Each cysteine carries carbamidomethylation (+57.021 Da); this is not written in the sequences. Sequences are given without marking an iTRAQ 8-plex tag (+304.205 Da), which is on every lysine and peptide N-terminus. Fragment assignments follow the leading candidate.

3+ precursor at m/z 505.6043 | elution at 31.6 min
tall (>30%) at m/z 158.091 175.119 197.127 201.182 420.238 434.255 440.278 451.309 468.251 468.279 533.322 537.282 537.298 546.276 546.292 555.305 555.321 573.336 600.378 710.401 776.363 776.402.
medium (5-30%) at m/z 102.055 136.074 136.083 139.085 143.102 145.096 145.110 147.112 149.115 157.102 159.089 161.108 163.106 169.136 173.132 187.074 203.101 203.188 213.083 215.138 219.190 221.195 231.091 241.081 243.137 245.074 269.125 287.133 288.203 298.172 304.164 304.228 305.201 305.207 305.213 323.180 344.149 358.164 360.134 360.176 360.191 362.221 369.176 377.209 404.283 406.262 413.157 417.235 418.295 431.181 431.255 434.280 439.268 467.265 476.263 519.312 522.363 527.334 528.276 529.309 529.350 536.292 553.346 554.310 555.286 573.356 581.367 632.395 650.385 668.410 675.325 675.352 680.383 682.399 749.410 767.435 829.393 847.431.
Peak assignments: 175.119: y1 +R, 304.164: y2 +E, 546.292: y4 +EI, 675.325: y5 +E, 847.431: y7 +AT, 468.279: b1 +Y, 555.305: b2 +S, 158.091: y1-NH3, 287.133: y2-NH3, 528.276: y4-H2O, 829.393: y7-H2O, 537.298: b2-H2O, 650.385: b3-H2O, 440.278: a1, 431.181: ATEE internal, 102.055: E immonium, 136.074: Y immonium, 305.213: cleaved tag
Best hit: YSLATEEIER (0.85) or YLETMPVTTR (0.10)
Another sequence also explains some of the peaks.
Modified residues: only the fixed ones; Chemical formula: C59[13C]7H107N16[15N]O23; Calculated monoisotopic mass: 1513.7931 Da; Mass error: -1.3 ppm; Matched intensity: 27%; Neutral mass: 1513.791 Da; Order not fixed by the main ion series: A4-T5, E7-I8

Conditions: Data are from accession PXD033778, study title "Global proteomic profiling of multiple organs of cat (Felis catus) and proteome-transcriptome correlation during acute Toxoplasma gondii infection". The biological source of the sample is Felis catus. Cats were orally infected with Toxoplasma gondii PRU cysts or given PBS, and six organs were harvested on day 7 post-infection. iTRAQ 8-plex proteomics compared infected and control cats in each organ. Experimental condition: time: 7 days post-infection. Proteins were subjected to digestion with trypsin. Which instrument? TripleTOF 5600.